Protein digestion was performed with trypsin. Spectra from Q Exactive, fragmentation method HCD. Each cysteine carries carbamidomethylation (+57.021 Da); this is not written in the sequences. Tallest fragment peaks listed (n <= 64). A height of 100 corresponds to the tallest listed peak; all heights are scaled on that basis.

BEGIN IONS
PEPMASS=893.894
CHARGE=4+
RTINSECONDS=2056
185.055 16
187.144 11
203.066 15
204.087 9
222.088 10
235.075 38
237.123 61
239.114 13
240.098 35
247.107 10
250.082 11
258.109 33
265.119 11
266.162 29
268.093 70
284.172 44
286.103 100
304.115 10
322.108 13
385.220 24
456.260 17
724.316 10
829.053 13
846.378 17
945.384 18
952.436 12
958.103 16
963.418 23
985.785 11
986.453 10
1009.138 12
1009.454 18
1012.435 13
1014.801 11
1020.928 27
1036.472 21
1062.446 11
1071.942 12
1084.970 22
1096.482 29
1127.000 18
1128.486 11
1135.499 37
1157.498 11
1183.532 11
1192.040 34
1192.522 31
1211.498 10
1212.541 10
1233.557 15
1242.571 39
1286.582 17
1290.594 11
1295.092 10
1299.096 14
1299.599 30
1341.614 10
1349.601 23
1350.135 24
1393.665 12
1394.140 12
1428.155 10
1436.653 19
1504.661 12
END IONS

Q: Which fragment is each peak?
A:
* 185.055 = b2-H2O
* 203.066 = b2
* 235.075 = int. SM[Oxidation]
* 237.123 = int. TY-CO
* 239.114 = int. TH
* 247.107 = int. TY-H2O
* 265.119 = int. TY
* 266.162 = y2-H2O
* 284.172 = y2
* 286.103 = b3-H2O
* 304.115 = b3
* 322.108 = int. SM[Oxidation]S
* 385.220 = y3
* 456.260 = y4
* 846.378 = y7
* 958.103 = y24³⁺
* 963.418 = y15²⁺
* 1009.454 = y8
* 1020.928 = y16²⁺
* 1084.970 = y17²⁺
* 1096.482 = y9
* 1127.000 = y18-NH3²⁺
* 1135.499 = y18²⁺
* 1183.532 = y19-NH3²⁺
* 1192.040 = y19²⁺
* 1211.498 = y10
* 1233.557 = y20-H2O²⁺
* 1242.571 = y20²⁺
* 1290.594 = y21-NH3²⁺
* 1299.096 = y21²⁺
* 1299.599 = y21²⁺ 13C
* 1349.601 = y22²⁺
* 1428.155 = y24-NH3²⁺
* 1436.653 = y24²⁺
* 1504.661 = y12

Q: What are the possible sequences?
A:
1. DSTYSM[Oxidation]SSTLTLTKDEYERHN[Deamidated]SYTCEATHK (confidence 95%)

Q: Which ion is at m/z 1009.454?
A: m/z: 1009.454 | Ion: y8 | Description: the last 8 residues (YTCEATHK), charge 1+

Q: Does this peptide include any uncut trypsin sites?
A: Uncut after K14 and R19; total 2.

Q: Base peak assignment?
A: The signal at m/z 286.103 is annotated b3-H2O: the first 3 residues (DST), charge 1+ after loss of water.